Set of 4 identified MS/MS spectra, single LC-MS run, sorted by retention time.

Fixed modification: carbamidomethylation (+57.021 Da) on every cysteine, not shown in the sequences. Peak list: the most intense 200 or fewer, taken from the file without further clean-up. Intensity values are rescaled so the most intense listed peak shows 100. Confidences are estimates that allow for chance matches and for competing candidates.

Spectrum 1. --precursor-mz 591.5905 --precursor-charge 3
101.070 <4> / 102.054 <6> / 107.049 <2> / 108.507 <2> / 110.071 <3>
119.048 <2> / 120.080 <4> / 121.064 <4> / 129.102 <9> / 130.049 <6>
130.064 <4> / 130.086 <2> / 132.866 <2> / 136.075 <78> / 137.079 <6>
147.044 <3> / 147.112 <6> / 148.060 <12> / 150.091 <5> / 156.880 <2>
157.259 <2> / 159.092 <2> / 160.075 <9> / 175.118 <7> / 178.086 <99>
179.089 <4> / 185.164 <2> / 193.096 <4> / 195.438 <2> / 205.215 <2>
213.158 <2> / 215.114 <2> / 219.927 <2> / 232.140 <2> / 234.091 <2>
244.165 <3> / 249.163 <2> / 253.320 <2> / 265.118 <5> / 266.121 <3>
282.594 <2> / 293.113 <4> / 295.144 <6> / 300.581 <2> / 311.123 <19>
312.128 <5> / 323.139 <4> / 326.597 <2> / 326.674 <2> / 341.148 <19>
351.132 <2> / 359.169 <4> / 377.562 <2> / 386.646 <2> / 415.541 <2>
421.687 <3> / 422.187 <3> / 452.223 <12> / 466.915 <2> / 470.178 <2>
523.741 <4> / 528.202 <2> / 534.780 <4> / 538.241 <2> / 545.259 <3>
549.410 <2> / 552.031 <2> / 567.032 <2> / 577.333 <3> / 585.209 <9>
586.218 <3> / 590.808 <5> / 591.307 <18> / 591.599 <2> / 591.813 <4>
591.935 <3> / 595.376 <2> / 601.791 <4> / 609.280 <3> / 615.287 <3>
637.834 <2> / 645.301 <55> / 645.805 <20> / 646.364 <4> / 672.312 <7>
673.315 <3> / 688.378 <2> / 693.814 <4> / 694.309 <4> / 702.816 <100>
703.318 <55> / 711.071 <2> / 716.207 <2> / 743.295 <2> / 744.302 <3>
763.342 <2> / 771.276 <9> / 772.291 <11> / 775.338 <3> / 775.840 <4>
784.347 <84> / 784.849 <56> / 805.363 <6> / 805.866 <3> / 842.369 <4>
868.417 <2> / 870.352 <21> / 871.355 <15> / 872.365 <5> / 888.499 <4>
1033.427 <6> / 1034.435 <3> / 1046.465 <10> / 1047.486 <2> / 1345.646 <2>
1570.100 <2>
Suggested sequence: [+42.0106]-YYDSRPGGYGYGYGR
P(correct): 99%
Calculated mass: 1771.7590 Da
Precursor error: -5.3 ppm
Taxon: Homo sapiens
Peaks accounted for:
- 175.12: y(1)
- 232.14: y(2)
- 452.22: y(4)
- 615.29: y(5)
- 672.31: y(6)
- 1046.47: y(10)
- 523.74: y(10)²⁺
- 601.79: y(11)²⁺
- 645.30: y(12)²⁺
- 702.82: y(13)²⁺
- 784.35: y(14)²⁺
- 215.11: y(2)-NH3
- 693.81: y(13)-H2O²⁺
- 775.34: y(14)-H2O²⁺
- 775.84: y(14)-NH3²⁺
- 351.13: b(2)-H2O
- 178.09: a(1)
- 341.15: a(2)
- 359.17: DSR internal
- 136.08: imm Y
- 137.08: imm Y+i
- 179.09: a(1)+i
- 645.81: y(12)²⁺+i
- 673.32: y(6)+i
- 703.32: y(13)²⁺+i
- 784.85: y(14)²⁺+i

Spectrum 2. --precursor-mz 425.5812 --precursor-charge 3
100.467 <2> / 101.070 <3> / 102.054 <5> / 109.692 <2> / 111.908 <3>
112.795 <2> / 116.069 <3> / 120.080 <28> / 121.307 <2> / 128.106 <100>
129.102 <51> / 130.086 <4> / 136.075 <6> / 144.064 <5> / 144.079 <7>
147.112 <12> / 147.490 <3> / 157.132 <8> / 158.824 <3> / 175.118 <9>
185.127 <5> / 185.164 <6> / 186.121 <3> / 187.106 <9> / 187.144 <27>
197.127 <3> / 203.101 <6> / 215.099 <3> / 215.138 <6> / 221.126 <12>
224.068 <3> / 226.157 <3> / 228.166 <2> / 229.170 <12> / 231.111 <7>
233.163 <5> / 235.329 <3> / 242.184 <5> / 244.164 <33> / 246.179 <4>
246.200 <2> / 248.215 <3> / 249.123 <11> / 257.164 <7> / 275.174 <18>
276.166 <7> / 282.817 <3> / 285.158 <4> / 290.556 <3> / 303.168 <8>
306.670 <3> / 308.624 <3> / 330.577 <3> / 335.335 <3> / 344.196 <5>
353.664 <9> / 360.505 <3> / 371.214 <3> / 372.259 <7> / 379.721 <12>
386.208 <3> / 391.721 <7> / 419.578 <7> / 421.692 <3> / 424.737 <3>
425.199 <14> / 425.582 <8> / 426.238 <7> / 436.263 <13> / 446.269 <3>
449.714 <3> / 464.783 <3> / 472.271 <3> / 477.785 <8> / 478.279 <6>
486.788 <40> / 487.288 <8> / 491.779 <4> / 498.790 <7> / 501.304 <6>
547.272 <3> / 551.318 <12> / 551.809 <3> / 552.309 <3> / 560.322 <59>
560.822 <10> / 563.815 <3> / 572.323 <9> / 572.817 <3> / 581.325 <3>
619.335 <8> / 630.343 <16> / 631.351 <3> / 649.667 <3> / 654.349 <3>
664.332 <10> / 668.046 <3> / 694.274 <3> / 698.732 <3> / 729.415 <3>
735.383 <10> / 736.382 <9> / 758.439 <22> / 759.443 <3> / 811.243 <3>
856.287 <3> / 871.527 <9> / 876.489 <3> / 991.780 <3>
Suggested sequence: [+42.0106]-LFTLKEEKPK
P(correct): 99%
Calculated mass: 1273.7282 Da
Precursor error: -5.0 ppm
Taxon: Homo sapiens
Peaks accounted for:
- 147.11: y(1)
- 244.16: y(2)
- 372.26: y(3)
- 501.30: y(4)
- 630.34: y(5)
- 758.44: y(6)
- 379.72: y(6)²⁺
- 871.53: y(7)
- 436.26: y(7)²⁺
- 486.79: y(8)²⁺
- 560.32: y(9)²⁺
- 303.17: b(2)
- 129.10: y(1)-H2O
- 130.09: y(1)-NH3
- 306.67: y(5)-H2O²⁺
- 371.21: y(6)-NH3²⁺
- 477.79: y(8)-H2O²⁺
- 478.28: y(8)-NH3²⁺
- 551.32: y(9)-H2O²⁺
- 551.81: y(9)-NH3²⁺
- 285.16: b(2)-H2O
- 386.21: b(3)-H2O
- 128.11: a(1)
- 275.17: a(2)
- 419.58: prec-H2O³⁺
- 425.58: prec³⁺
- 187.14: TL-CO internal
- 197.13: TL-H2O internal
- 215.14: TL internal
- 221.13: FT-CO internal
- 231.11: FT-H2O internal
- 242.18: LK internal
- 249.12: FT internal
- 472.27: TLKE internal
- 102.05: imm E
- 120.08: imm F
- 487.29: y(8)²⁺+i
- 552.31: y(9)-NH3²⁺+i
- 560.82: y(9)²⁺+i
- 631.35: y(5)+i
- 759.44: y(6)+i

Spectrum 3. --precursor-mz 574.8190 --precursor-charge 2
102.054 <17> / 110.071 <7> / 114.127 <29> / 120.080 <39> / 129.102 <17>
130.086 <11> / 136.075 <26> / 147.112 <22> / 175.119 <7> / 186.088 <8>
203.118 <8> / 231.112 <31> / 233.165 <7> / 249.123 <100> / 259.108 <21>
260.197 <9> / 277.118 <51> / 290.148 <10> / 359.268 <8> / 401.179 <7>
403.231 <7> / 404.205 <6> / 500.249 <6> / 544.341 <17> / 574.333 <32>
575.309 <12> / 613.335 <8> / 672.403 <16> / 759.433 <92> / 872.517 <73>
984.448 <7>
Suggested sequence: [+42.0106]-SFLSQGQVLK
P(correct): 99%
Calculated mass: 1147.6237 Da
Precursor error: -0.2 ppm
Taxon: Homo sapiens
Peaks accounted for:
- 147.11: y(1)
- 260.20: y(2)
- 359.27: y(3)
- 544.34: y(5)
- 672.40: y(6)
- 759.43: y(7)
- 872.52: y(8)
- 277.12: b(2)
- 129.10: y(1)-H2O
- 130.09: y(1)-NH3
- 259.11: b(2)-H2O
- 102.05: a(1)
- 249.12: a(2)
- 186.09: QG internal
- 401.18: SQGQ internal
- 120.08: imm F

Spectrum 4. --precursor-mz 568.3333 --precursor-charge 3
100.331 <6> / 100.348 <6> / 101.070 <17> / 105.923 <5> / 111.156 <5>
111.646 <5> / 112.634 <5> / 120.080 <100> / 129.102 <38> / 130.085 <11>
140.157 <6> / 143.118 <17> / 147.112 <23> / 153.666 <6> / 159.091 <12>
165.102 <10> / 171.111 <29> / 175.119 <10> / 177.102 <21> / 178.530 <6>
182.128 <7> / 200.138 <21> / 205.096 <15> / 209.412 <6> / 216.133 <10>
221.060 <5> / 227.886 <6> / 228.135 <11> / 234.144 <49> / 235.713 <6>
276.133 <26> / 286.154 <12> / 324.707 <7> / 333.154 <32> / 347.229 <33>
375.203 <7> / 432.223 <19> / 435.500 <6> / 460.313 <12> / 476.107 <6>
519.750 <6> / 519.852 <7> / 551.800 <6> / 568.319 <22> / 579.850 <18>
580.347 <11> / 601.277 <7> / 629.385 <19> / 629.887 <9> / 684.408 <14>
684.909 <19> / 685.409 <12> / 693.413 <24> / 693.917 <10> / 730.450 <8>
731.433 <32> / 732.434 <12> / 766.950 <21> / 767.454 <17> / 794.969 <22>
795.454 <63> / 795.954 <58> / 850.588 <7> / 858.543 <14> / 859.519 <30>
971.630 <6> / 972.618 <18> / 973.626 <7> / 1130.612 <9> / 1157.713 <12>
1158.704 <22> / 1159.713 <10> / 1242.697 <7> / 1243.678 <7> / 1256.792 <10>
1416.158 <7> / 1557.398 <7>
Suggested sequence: LGFQVWLKN[+0.9840]GVILSK
P(correct): 99%
Calculated mass: 1701.9818 Da
Precursor error: -2.2 ppm
Taxon: Homo sapiens
Peaks accounted for:
- 147.11: y(1)
- 234.14: y(2)
- 347.23: y(3)
- 460.31: y(4)
- 731.43: y(7)
- 859.52: y(8)
- 972.62: y(9)
- 1158.70: y(10)
- 579.85: y(10)²⁺
- 629.39: y(11)²⁺
- 693.41: y(12)²⁺
- 766.95: y(13)²⁺
- 795.45: y(14)²⁺
- 171.11: b(2)
- 1243.68: b(11)
- 129.10: y(1)-H2O
- 130.09: y(1)-NH3
- 216.13: y(2)-H2O
- 684.41: y(12)-H2O²⁺
- 684.91: y(12)-NH3²⁺
- 143.12: a(2)
- 177.10: GF-CO internal
- 200.14: QV-CO internal
- 205.10: GF internal
- 228.14: QV internal
- 276.13: FQ internal
- 286.15: VW internal
- 333.15: GFQ internal
- 375.20: FQV internal
- 432.22: GFQV internal
- 101.07: imm Q
- 120.08: imm F
- 159.09: imm W
- 580.35: y(10)²⁺+i
- 629.89: y(11)²⁺+i
- 685.41: y(12)-NH3²⁺+i
- 693.92: y(12)²⁺+i
- 732.43: y(7)+i
- 767.45: y(13)²⁺+i
- 795.95: y(14)²⁺+i
- 973.63: y(9)+i
- 1159.71: y(10)+i

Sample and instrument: Sample from Homo sapiens. The proteins were cleaved with trypsin. Fragmentation was done with HCD.